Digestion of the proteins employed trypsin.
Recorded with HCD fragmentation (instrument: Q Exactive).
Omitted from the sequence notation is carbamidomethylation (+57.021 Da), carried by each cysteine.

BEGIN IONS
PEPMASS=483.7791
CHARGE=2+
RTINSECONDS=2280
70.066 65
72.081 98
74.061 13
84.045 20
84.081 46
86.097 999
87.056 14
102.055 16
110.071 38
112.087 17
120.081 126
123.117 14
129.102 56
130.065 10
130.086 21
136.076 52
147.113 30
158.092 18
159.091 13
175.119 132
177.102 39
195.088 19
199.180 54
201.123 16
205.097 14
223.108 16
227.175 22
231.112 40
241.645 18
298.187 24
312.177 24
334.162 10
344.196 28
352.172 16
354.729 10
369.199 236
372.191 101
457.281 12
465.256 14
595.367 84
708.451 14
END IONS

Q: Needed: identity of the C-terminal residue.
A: Arginine (R)

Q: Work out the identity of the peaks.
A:
mz,ion
175.119,y1
312.177,y2
369.199,y3
241.645,y4++
595.367,y5
298.187,y5++
708.451,y6
354.729,y6++
372.191,b3
158.092,y1-NH3
352.172,y3-NH3
465.256,y4-NH3
84.045,a1
231.112,a2
344.196,a3
195.088,internal GH
199.180,internal LL-CO
227.175,internal LL
86.097,imm L/I
110.071,imm H
112.087,imm R-NH3
120.081,imm F

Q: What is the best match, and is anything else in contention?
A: {"[Gln->pyro-Glu]-QFLLLGHR": 0.99}

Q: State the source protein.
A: Glycerophosphoryl diester phosphodiesterase, putative (COPRO5265_0267, B5Y787, Coprothermobacter proteolyticus), residues 7 to 14.

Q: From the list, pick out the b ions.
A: b3.

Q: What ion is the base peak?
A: The peak at m/z 86.097 is the ion imm L/I, which here means the immonium ion of leucine or isoleucine.

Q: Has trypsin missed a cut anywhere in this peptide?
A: Missed sites: 0.